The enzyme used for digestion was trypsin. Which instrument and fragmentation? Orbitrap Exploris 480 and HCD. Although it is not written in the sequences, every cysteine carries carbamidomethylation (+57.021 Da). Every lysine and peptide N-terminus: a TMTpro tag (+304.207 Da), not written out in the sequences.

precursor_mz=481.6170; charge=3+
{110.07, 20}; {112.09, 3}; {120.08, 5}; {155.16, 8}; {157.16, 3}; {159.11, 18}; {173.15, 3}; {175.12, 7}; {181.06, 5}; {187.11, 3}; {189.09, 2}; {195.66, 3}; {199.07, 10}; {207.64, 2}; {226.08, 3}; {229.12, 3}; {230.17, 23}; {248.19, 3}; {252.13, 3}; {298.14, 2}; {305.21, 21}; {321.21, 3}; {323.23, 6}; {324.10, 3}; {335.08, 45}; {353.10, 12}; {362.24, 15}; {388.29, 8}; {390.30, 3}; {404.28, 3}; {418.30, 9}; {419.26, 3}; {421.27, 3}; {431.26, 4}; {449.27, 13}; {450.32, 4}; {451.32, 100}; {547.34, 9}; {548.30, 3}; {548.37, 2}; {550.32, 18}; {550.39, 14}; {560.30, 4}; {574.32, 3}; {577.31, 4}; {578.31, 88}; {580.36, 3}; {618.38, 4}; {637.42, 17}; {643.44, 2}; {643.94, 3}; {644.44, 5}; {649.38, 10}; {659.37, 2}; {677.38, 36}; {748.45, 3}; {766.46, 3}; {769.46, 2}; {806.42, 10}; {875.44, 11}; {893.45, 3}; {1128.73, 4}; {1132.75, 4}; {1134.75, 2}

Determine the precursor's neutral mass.
The expression (m/z − 1.00728) × 3 evaluates to 1441.829 Da.

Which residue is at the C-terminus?
Lysine, K.

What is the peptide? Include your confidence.
GSEVESVK [confident]

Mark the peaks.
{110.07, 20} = unknown; {112.09, 3} = unknown; {120.08, 5} = unknown; {155.16, 8} = unknown; {157.16, 3} = unknown; {159.11, 18} = int(SV-CO); {173.15, 3} = unknown; {175.12, 7} = unknown; {181.06, 5} = unknown; {187.11, 3} = int(SV); {189.09, 2} = unknown; {195.66, 3} = unknown; {199.07, 10} = unknown; {207.64, 2} = unknown; {226.08, 3} = unknown; {229.12, 3} = int(EV); {230.17, 23} = unknown; {248.19, 3} = unknown; {252.13, 3} = unknown; {298.14, 2} = unknown; {305.21, 21} = cleaved tag; {321.21, 3} = unknown; {323.23, 6} = unknown; {324.10, 3} = unknown; {335.08, 45} = unknown; {353.10, 12} = unknown; {362.24, 15} = b1; {388.29, 8} = unknown; {390.30, 3} = unknown; {404.28, 3} = unknown; {418.30, 9} = unknown; {419.26, 3} = unknown; {421.27, 3} = a2; {431.26, 4} = b2-H2O; {449.27, 13} = b2; {450.32, 4} = unknown; {451.32, 100} = y1; {547.34, 9} = unknown; {548.30, 3} = unknown; {548.37, 2} = unknown; {550.32, 18} = a3; {550.39, 14} = y2; {560.30, 4} = b3-H2O; {574.32, 3} = unknown; {577.31, 4} = unknown; {578.31, 88} = b3; {580.36, 3} = unknown; {618.38, 4} = unknown; {637.42, 17} = y3; {643.44, 2} = unknown; {643.94, 3} = unknown; {644.44, 5} = unknown; {649.38, 10} = a4; {659.37, 2} = b4-H2O; {677.38, 36} = b4; {748.45, 3} = y4-H2O; {766.46, 3} = y4; {769.46, 2} = unknown; {806.42, 10} = b5; {875.44, 11} = b6-H2O; {893.45, 3} = b6; {1128.73, 4} = unknown; {1132.75, 4} = unknown; {1134.75, 2} = unknown

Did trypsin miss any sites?
None present.

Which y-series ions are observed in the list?
y1, y2, y3 and y4.

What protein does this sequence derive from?
cAMP-dependent protein kinase catalytic subunit beta (PRKACB, P22694), residues 10 to 17.